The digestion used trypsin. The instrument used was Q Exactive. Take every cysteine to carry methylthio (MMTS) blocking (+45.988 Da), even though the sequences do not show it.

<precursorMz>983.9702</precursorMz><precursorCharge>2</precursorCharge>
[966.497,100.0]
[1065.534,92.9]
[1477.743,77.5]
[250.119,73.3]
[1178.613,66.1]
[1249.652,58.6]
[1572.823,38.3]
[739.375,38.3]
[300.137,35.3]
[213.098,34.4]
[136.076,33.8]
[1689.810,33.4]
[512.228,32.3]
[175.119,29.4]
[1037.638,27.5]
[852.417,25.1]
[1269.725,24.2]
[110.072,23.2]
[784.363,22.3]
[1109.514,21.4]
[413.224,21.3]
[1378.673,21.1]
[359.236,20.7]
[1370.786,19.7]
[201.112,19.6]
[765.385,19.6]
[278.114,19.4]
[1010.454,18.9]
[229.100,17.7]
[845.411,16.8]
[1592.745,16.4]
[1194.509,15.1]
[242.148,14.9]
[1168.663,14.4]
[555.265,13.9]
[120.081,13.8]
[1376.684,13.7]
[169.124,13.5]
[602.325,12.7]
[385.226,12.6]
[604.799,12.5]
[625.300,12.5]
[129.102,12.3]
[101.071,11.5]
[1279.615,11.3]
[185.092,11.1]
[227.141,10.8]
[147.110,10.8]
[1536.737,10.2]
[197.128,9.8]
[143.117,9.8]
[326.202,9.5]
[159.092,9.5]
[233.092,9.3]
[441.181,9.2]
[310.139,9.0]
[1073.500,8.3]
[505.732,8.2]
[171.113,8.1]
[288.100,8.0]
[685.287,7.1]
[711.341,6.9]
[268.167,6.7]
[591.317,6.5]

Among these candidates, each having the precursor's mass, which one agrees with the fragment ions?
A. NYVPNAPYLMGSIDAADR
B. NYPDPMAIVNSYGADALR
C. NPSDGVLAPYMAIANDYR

Answer: B

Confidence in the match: 99%
Peaks accounted for: Y immonium at 136.076, y(1) at 175.119, internal PM at 229.100, a(2) at 250.119, b(2) at 278.114, internal PMA at 300.137, internal PDP at 310.139, y(3) at 359.236, internal PDPM at 441.181, y(6) at 602.325, internal PDPMAI at 625.300, y(14)(2+) at 739.375, y(7) at 765.385, y(16)(2+) at 845.411, y(8) at 852.417, y(10) at 1065.534, y(11) at 1178.613, y(12) at 1249.652, y(14) at 1477.743, y(15) at 1592.745, y(16) at 1689.810